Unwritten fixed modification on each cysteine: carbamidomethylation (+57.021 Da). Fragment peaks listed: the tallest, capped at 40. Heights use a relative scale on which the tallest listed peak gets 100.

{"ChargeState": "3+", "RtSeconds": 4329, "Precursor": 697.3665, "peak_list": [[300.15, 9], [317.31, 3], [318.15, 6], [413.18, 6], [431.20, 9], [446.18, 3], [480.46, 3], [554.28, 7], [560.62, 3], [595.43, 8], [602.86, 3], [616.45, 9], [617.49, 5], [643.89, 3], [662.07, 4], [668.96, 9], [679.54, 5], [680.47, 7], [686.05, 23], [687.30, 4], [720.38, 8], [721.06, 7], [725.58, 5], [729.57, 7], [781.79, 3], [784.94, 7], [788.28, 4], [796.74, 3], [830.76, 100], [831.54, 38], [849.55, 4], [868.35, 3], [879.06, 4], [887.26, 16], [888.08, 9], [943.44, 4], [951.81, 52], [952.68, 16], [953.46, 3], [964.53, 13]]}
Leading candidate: STELPLLFALHGSEDYAAR [confident, 99%]
Theoretical neutral mass: 2089.0480 Da
Precursor error: +14.2 ppm
Explained intensity: 53%
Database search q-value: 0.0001
Measured neutral mass: 2089.078 Da
Order not fixed by the main ion series: S1-T2, P5-L6, F8-H11, G12-D15, A17-R19
What each peak is:
830.76,y15^2
951.81,y17^2
887.26,y16^2 or b16^2
431.20,b4
668.96,y12^2
300.15,b3-H2O or y3-NH3
595.43,y5 or y11^2
413.18,b4-H2O
318.15,b3
725.58,y13^2
317.31,y3
868.35,y8
480.46,y4

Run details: Experimental condition: organism: Azotobacter chroococcum; strain: NCIMB 8003; material: cells. The digest was prepared with trypsin. The fragmentation method was CID, and the measurements were made on Orbitrap Fusion. Fragments were measured at unit resolution, so match them within 0.5 m/z.